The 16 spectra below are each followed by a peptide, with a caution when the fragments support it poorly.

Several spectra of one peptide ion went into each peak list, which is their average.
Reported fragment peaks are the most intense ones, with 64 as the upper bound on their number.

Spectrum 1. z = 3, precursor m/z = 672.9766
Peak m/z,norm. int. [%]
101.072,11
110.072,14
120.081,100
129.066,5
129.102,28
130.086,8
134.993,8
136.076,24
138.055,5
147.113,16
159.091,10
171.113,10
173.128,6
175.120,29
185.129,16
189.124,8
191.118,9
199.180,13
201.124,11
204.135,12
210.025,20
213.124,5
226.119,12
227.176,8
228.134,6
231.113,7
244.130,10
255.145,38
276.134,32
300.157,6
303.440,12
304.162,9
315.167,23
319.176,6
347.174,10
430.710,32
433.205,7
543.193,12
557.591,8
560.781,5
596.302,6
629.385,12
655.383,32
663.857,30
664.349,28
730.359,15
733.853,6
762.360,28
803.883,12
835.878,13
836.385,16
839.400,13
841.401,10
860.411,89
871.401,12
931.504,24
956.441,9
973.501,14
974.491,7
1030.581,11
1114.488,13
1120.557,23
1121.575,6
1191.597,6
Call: GAFAM[+15.9949]GGM[+15.9949]AAFIPSKDEER 0.99
Annotation:
m/z 101.072: a2
m/z 120.081: immonium F
m/z 129.066: b2
m/z 175.120: y1
m/z 244.130: int(KD)
m/z 276.134: b3
m/z 304.162: y2
m/z 319.176: a4
m/z 347.174: b4
m/z 430.710: y7++
m/z 433.205: y3
m/z 560.781: y9++
m/z 596.302: y10++
m/z 730.359: y14-CH4SO++
m/z 733.853: y13++
m/z 762.360: y14++
m/z 803.883: y15-CH4SO++
m/z 835.878: y15++
m/z 836.385: y15++ isotope
m/z 839.400: y16-CH4SO++
m/z 860.411: y7
m/z 871.401: y16++
m/z 973.501: y8
m/z 974.491: y8 isotope
m/z 1120.557: y9
m/z 1121.575: y9 isotope
m/z 1191.597: y10

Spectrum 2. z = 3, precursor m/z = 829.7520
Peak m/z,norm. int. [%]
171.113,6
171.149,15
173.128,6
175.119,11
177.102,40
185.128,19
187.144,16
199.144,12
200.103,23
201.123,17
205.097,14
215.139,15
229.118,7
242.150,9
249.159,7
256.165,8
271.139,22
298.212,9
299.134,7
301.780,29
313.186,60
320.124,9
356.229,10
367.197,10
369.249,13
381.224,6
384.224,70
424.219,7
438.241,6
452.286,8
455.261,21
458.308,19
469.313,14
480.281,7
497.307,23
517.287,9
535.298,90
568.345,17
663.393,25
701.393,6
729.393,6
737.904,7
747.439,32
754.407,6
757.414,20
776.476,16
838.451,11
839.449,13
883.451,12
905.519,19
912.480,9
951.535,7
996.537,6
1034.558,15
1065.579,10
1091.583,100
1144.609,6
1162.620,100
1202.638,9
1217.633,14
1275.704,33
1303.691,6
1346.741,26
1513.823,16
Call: GFDGSTVFYPLTHNLHQDGILR 0.60; else GFDGSTVFYPLTHNLHQN[+0.9840]GILR 0.30
Annotation for the first candidate:
m/z 175.119: y1
m/z 177.102: a2
m/z 205.097: b2
m/z 320.124: b3
m/z 458.308: y4
m/z 701.393: y6
m/z 757.414: y13++
m/z 838.451: y7
m/z 912.480: y15++
m/z 951.535: y8
m/z 1065.579: y9
m/z 1202.638: y10
m/z 1303.691: y11
m/z 1513.823: y13

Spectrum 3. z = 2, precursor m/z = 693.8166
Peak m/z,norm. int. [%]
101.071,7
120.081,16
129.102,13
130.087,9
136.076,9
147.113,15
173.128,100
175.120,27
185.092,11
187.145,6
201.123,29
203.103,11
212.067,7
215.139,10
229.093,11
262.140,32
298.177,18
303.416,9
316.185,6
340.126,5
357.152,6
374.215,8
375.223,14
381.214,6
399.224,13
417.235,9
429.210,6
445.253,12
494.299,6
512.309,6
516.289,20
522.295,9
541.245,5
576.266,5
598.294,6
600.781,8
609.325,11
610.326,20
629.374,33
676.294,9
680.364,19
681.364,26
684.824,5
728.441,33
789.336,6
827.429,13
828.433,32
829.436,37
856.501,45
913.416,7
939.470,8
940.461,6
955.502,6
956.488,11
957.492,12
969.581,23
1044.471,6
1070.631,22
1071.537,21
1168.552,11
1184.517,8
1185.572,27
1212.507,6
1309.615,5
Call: GERMWEFFER 0.90
Annotation:
m/z 120.081: immonium F
m/z 175.120: y1
m/z 598.294: y4
m/z 600.781: y8++
m/z 789.336: b6
m/z 913.416: y6
m/z 1044.471: y7
m/z 1184.517: a9
m/z 1212.507: b9

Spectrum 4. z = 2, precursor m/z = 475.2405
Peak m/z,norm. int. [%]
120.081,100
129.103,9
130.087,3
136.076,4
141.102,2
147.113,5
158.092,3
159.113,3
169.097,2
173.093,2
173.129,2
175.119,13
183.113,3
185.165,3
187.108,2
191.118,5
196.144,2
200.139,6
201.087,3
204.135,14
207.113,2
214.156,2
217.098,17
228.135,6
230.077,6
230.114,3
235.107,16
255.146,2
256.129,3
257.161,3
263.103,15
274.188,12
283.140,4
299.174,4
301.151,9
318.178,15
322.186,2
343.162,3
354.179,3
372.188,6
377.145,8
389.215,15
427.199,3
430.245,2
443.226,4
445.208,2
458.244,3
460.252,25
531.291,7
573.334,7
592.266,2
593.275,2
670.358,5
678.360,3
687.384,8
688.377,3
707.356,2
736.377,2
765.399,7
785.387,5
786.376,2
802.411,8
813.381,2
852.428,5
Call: FDNLAANGK 0.99
Annotation:
m/z 120.081: immonium F
m/z 129.103: y1-H2O
m/z 130.087: y1-NH3
m/z 147.113: y1
m/z 187.108: y2-NH3
m/z 200.139: int(NL-CO)
m/z 204.135: y2
m/z 228.135: int(NL)
m/z 230.077: int(DN)
m/z 235.107: a2
m/z 263.103: b2
m/z 299.174: int(NLA)
m/z 301.151: y3-NH3
m/z 318.178: y3
m/z 343.162: int(DNL)
m/z 372.188: y4-NH3
m/z 377.145: b3
m/z 389.215: y4
m/z 443.226: y5-NH3
m/z 460.252: y5
m/z 573.334: y6
m/z 670.358: y7-NH3
m/z 687.384: y7
m/z 688.377: y7 isotope
m/z 802.411: y8

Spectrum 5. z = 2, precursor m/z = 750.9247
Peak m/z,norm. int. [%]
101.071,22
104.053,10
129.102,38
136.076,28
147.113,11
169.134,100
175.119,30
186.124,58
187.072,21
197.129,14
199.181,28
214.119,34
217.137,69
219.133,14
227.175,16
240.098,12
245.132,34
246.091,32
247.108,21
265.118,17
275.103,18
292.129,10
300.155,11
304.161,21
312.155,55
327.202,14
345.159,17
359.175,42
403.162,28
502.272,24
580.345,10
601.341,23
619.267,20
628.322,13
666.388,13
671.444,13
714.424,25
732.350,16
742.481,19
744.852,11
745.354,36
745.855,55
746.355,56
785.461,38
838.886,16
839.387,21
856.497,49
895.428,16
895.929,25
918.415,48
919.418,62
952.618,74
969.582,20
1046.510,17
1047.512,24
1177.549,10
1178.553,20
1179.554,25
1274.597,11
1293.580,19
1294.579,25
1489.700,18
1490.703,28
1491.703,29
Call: EYQQPIAGQLLLK 0.90
Annotation:
m/z 101.071: immonium Q
m/z 129.102: y1-H2O
m/z 136.076: immonium Y
m/z 147.113: y1
m/z 265.118: a2
m/z 275.103: b2-H2O
m/z 403.162: b3-H2O
m/z 671.444: y6
m/z 742.481: y7
m/z 952.618: y9

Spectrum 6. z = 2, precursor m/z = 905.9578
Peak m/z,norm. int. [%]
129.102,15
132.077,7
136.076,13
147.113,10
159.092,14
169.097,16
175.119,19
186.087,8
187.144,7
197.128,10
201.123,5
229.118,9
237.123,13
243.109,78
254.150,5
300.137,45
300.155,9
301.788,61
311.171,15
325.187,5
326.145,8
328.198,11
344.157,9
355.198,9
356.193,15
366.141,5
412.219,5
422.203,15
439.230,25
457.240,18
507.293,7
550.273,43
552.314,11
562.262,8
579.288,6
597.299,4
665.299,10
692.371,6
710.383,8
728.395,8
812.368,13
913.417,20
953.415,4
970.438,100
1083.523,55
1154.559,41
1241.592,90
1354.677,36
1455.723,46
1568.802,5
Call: GGQITLSALGTFDNFNR 0.99
Annotation:
m/z 175.119: y1
m/z 186.087: int(GQ)
m/z 201.123: int(LS)
m/z 243.109: b3
m/z 328.198: a4
m/z 356.193: b4
m/z 439.230: b5-H2O
m/z 457.240: b5
m/z 550.273: y4
m/z 552.314: b6-H2O
m/z 665.299: y5
m/z 710.383: b8-H2O
m/z 728.395: b8
m/z 812.368: y6
m/z 913.417: y7
m/z 953.415: y8-NH3
m/z 970.438: y8
m/z 1083.523: y9
m/z 1154.559: y10
m/z 1241.592: y11
m/z 1354.677: y12
m/z 1455.723: y13
m/z 1568.802: y14

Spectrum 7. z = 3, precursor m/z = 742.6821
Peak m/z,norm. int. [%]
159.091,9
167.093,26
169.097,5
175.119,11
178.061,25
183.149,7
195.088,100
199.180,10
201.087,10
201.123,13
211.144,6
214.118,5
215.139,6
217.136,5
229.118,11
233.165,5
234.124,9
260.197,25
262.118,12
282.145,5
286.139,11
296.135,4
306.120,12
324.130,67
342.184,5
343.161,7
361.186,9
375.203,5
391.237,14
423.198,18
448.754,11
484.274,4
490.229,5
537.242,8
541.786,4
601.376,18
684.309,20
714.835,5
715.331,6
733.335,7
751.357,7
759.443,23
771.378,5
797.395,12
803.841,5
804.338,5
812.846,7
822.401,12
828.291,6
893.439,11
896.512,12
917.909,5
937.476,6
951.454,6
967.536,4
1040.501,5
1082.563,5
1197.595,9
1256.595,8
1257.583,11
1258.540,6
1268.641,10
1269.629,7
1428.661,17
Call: GHEVN[+0.9840]FIC[+57.0215]ADDAHGTPIMLK 0.99
Annotation:
m/z 167.093: a2
m/z 183.149: int(PI-CO)
m/z 195.088: b2
m/z 201.123: int(EV-CO)
m/z 211.144: int(PI)
m/z 229.118: int(EV)
m/z 260.197: y2
m/z 296.135: a3
m/z 306.120: b3-H2O
m/z 324.130: b3
m/z 342.184: int(PIM)
m/z 391.237: y3
m/z 423.198: b4
m/z 448.754: y8++
m/z 484.274: y9++
m/z 541.786: y10++
m/z 601.376: y5
m/z 714.835: y13++
m/z 715.331: y13++ isotope
m/z 759.443: y7
m/z 771.378: y14++
m/z 804.338: b15-H2O++
m/z 896.512: y8
m/z 967.536: y9
m/z 1082.563: y10
m/z 1197.595: y11
m/z 1268.641: y12
m/z 1269.629: y12 isotope
m/z 1428.661: y13

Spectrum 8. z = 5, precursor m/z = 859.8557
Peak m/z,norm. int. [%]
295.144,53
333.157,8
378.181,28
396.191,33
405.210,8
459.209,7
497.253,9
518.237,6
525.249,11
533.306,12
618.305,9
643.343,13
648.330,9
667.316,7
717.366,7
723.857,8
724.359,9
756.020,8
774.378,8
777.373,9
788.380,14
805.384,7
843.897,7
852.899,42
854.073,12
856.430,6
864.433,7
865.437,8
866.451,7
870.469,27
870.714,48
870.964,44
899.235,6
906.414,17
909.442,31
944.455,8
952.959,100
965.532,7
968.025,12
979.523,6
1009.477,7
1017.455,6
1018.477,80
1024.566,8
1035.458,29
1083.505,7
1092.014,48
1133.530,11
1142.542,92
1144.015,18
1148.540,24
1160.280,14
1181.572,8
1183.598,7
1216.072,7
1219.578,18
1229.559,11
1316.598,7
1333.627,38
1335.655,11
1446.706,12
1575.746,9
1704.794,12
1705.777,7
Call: FGQGQVSLPGGC[+57.0215]TIGARPVDLHISGLEQLGATIKLEEGYVK 0.60
Annotation:
m/z 333.157: b3
m/z 518.237: b5
m/z 724.359: y6
m/z 870.469: y24+++
m/z 965.532: y8
m/z 968.025: y18++
m/z 1024.566: y19++
m/z 1160.280: y33+++

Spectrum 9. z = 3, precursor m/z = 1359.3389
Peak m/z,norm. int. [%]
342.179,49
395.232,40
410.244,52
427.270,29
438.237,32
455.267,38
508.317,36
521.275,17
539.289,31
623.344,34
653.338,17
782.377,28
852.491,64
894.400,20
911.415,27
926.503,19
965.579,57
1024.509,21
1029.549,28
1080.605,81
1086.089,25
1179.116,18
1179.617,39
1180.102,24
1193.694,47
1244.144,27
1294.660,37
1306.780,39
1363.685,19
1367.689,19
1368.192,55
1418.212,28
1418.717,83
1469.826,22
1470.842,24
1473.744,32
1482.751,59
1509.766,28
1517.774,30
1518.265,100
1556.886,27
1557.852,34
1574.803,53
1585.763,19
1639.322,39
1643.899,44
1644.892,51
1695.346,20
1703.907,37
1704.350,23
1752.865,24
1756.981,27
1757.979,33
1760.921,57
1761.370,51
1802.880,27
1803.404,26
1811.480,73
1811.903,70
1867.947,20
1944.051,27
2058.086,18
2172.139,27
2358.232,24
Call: GGLNLTNEELAQTFTEWNN[+0.9840]GELSSYLIDITKDIFTK 0.98
Annotation:
m/z 342.179: b4
m/z 395.232: y3
m/z 427.270: a5
m/z 438.237: b5-NH3
m/z 455.267: b5
m/z 508.317: y4
m/z 539.289: b6-NH3
m/z 623.344: y5
m/z 653.338: b7-NH3
m/z 782.377: b8-NH3
m/z 852.491: y7
m/z 911.415: b9-NH3
m/z 965.579: y8
m/z 1024.509: b10-NH3
m/z 1029.549: y18++
m/z 1080.605: y9
m/z 1179.617: y20++
m/z 1180.102: y20++ isotope
m/z 1193.694: y10
m/z 1244.144: y21++
m/z 1294.660: y22++
m/z 1306.780: y11
m/z 1368.192: y23++
m/z 1418.717: y24++
m/z 1469.826: y12
m/z 1470.842: y12 isotope
m/z 1473.744: y25-H2O++
m/z 1482.751: y25++
m/z 1509.766: y26-NH3++
m/z 1518.265: y26++
m/z 1556.886: y13
m/z 1574.803: y27++
m/z 1639.322: y28++
m/z 1643.899: y14
m/z 1644.892: y14 isotope
m/z 1695.346: y29-NH3++
m/z 1756.981: y15
m/z 1757.979: y15 isotope
m/z 1802.880: y31-NH3++
m/z 1803.404: y31-NH3++ isotope
m/z 1867.947: y32++
m/z 2058.086: y18
m/z 2172.139: y19
m/z 2358.232: y20

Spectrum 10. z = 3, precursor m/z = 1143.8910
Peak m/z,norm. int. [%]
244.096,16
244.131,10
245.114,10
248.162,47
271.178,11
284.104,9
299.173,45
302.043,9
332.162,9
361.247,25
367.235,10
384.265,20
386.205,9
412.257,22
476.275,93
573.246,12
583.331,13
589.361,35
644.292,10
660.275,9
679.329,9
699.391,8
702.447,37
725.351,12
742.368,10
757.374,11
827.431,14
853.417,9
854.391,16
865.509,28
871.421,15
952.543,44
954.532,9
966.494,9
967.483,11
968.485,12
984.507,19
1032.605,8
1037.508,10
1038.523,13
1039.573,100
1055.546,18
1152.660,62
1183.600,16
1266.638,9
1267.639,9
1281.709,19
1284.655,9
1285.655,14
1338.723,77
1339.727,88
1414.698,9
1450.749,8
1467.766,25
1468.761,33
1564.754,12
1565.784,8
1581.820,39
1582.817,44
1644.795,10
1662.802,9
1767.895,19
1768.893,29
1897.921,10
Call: GGLALSNEELAQTFTEWN[+0.9840]EGELSSYLIDITK 0.99
Annotation:
m/z 244.096: int(NE)
m/z 248.162: y2
m/z 271.178: a4
m/z 299.173: b4
m/z 361.247: y3
m/z 384.265: a5
m/z 386.205: int(ALSN)
m/z 412.257: b5
m/z 476.275: y4
m/z 589.361: y5
m/z 702.447: y6
m/z 725.351: b8-NH3
m/z 853.417: b9-H2O
m/z 854.391: b9-NH3
m/z 865.509: y7
m/z 871.421: b9
m/z 952.543: y8
m/z 966.494: b10-H2O
m/z 967.483: b10-NH3
m/z 968.485: b10-NH3 isotope
m/z 984.507: b10
m/z 1038.523: b11-NH3
m/z 1039.573: y9
m/z 1055.546: b11
m/z 1152.660: y10
m/z 1183.600: b12
m/z 1266.638: b13-H2O
m/z 1267.639: b13-H2O isotope
m/z 1281.709: y11
m/z 1284.655: b13
m/z 1285.655: b13 isotope
m/z 1338.723: y12
m/z 1339.727: y12 isotope
m/z 1414.698: b14-NH3
m/z 1450.749: y13-NH3
m/z 1467.766: y13
m/z 1468.761: y13 isotope
m/z 1644.795: b16-NH3
m/z 1897.921: y16

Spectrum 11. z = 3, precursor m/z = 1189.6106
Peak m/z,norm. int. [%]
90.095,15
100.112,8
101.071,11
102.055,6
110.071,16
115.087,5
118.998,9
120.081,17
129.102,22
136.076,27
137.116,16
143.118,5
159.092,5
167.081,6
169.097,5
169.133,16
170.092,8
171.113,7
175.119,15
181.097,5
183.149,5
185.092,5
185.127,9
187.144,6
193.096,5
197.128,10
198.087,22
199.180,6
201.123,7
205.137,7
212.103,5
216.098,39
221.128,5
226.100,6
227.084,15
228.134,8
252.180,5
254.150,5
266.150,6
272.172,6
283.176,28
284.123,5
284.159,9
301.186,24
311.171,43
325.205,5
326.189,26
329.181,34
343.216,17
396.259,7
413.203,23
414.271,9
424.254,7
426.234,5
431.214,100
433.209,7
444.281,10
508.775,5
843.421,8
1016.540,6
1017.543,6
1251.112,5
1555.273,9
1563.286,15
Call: GGTLIPVQTAQGVSNNCKLPGGETIDEWALWRR 0.60
Annotation:
m/z 101.071: immonium Q
m/z 102.055: immonium E
m/z 159.092: immonium W
m/z 175.119: y1
m/z 198.087: b3-H2O
m/z 212.103: int(PGG)
m/z 216.098: b3
m/z 301.186: a4
m/z 311.171: b4-H2O
m/z 329.181: b4
m/z 396.259: int(KLPG)
m/z 424.254: b5-H2O
m/z 426.234: int(PVQT)
m/z 508.775: y7++
m/z 843.421: y14++
m/z 1016.540: y7
m/z 1017.543: y7 isotope
m/z 1251.112: y22++
m/z 1563.286: y28++

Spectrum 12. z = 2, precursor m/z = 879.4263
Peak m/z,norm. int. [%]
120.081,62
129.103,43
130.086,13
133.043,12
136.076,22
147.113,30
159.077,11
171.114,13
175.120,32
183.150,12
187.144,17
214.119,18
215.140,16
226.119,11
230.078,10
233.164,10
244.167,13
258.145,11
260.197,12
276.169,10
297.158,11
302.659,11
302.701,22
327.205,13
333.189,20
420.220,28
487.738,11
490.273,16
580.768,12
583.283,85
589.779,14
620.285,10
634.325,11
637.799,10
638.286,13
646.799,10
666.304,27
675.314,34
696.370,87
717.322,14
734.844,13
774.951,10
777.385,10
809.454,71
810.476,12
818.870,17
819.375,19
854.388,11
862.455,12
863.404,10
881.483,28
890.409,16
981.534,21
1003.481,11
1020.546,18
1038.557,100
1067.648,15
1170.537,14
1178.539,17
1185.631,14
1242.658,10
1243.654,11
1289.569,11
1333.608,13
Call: GGTADNGFGTALLYSGTR 0.99
Annotation:
m/z 120.081: immonium F
m/z 136.076: immonium Y
m/z 159.077: int(GT)
m/z 175.120: y1
m/z 230.078: int(DN)
m/z 276.169: y2
m/z 333.189: y3
m/z 420.220: y4
m/z 583.283: y5
m/z 696.370: y6
m/z 809.454: y7
m/z 981.534: y9
m/z 1020.546: y10-H2O
m/z 1038.557: y10
m/z 1185.631: y11
m/z 1242.658: y12
m/z 1243.654: y12 isotope

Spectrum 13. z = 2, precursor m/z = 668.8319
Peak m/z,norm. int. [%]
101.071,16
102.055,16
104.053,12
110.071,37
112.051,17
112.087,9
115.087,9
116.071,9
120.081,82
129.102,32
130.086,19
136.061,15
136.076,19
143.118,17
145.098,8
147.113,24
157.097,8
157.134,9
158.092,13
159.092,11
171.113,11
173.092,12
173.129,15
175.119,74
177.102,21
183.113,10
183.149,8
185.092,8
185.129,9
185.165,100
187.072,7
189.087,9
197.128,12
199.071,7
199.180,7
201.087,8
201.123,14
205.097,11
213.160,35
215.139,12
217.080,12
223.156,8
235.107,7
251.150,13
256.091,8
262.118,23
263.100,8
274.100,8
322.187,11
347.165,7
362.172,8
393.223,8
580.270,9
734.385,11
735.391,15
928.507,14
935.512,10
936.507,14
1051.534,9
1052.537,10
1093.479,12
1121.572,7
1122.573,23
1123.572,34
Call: FNM[+15.9949]PSVELIDR 0.90
Annotation:
m/z 102.055: immonium E
m/z 104.053: immonium M
m/z 112.087: immonium R-NH3
m/z 120.081: immonium F
m/z 158.092: y1-NH3
m/z 175.119: y1
m/z 262.118: b2
m/z 928.507: y8

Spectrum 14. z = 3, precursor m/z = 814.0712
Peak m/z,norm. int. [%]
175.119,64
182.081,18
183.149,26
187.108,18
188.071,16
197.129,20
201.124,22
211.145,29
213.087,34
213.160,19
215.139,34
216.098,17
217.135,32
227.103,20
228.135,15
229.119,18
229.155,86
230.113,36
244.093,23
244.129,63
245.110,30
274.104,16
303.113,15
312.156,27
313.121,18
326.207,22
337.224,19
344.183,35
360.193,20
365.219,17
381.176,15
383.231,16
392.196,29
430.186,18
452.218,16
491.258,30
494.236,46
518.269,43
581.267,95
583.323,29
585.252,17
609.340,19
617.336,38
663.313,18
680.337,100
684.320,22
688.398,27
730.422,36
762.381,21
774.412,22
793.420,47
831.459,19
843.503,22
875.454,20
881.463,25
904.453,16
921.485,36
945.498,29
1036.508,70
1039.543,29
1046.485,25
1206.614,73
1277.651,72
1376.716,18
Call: ETVSADVSQFVAGLDQLVSGFDR 0.99
Annotation:
m/z 175.119: y1
m/z 187.108: int(VS)
m/z 201.124: int(TV)
m/z 213.087: b2-H2O
m/z 213.160: int(LV)
m/z 216.098: int(SQ)
m/z 228.135: int(VAG)
m/z 229.119: int(LD)
m/z 244.093: int(DQ)
m/z 244.129: int(VSG)
m/z 274.104: int(SAD)
m/z 312.156: b3-H2O
m/z 494.236: y4
m/z 581.267: y5
m/z 585.252: b6-H2O
m/z 663.313: y6-NH3
m/z 680.337: y6
m/z 684.320: b7-H2O
m/z 793.420: y7
m/z 904.453: y8-NH3
m/z 921.485: y8
m/z 1036.508: y9
m/z 1046.485: b10-H2O
m/z 1206.614: y11
m/z 1277.651: y12
m/z 1376.716: y13

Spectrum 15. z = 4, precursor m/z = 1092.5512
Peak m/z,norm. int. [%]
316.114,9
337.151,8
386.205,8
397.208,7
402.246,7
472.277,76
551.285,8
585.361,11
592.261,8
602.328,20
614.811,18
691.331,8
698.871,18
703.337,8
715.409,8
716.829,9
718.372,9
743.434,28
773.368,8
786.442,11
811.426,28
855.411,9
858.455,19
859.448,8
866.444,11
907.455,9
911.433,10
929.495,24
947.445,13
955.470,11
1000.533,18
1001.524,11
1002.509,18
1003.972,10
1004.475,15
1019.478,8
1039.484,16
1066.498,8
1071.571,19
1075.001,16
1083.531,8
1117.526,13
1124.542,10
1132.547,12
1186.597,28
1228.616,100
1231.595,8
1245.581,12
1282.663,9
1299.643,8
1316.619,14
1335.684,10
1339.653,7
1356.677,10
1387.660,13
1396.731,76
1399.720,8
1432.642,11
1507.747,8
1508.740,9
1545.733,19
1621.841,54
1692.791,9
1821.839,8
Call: GEEYIVGQAAHNYLFEAGGAAVLGSIQPQPIDAAADGTLPLDK 0.99
Annotation:
m/z 316.114: b3
m/z 386.205: int(GSIQ)
m/z 397.208: int(PIDA)
m/z 472.277: y4
m/z 551.285: int(PQPID)
m/z 585.361: y5
m/z 592.261: b5
m/z 691.331: b6
m/z 698.871: y14++
m/z 716.829: b13++
m/z 743.434: y7
m/z 773.368: b14++
m/z 811.426: y16++
m/z 858.455: y8
m/z 859.448: y8 isotope
m/z 866.444: y17-H2O++
m/z 911.433: b16++
m/z 929.495: y9
m/z 947.445: b9
m/z 1000.533: y10
m/z 1001.524: y10 isotope
m/z 1003.972: b19++
m/z 1004.475: b19++ isotope
m/z 1039.484: b20++
m/z 1066.498: b21-NH3++
m/z 1071.571: y11
m/z 1075.001: b21++
m/z 1124.542: b22++
m/z 1186.597: y12
m/z 1282.663: y13-NH3
m/z 1396.731: y14
m/z 1432.642: b13
m/z 1545.733: b14
m/z 1621.841: y16
m/z 1692.791: b15
m/z 1821.839: b16

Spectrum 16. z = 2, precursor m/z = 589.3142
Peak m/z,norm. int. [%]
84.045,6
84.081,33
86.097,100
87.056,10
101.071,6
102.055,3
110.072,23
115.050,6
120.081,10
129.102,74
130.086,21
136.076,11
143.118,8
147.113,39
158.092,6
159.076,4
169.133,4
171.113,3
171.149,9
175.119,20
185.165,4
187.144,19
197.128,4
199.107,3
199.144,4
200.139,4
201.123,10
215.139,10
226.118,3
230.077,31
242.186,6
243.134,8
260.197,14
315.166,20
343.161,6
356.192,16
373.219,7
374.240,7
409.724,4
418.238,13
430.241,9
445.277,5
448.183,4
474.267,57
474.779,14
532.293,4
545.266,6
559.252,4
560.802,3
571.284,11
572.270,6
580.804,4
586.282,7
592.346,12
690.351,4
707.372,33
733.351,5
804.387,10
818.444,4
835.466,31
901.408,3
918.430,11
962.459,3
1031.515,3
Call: GGDIKDFANLK 0.99
Annotation:
m/z 84.081: immonium K-NH3
m/z 86.097: immonium L/I
m/z 87.056: a2
m/z 115.050: b2
m/z 120.081: immonium F
m/z 129.102: y1-H2O
m/z 130.086: y1-NH3
m/z 147.113: y1
m/z 230.077: b3
m/z 242.186: y2-H2O
m/z 260.197: y2
m/z 315.166: a4
m/z 343.161: b4
m/z 374.240: y3
m/z 409.724: y7-NH3++
m/z 418.238: y7++
m/z 445.277: y4
m/z 448.183: int(DFAN)
m/z 474.779: y8++
m/z 532.293: y9++
m/z 560.802: y10++
m/z 580.804: p-NH3++
m/z 586.282: b6
m/z 592.346: y5
m/z 690.351: y6-NH3
m/z 707.372: y6
m/z 733.351: b7
m/z 804.387: b8
m/z 818.444: y7-NH3
m/z 835.466: y7
m/z 901.408: b9-NH3
m/z 918.430: b9
m/z 1031.515: b10

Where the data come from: The sample under study is from Escherichia coli. Fragmented using HCD.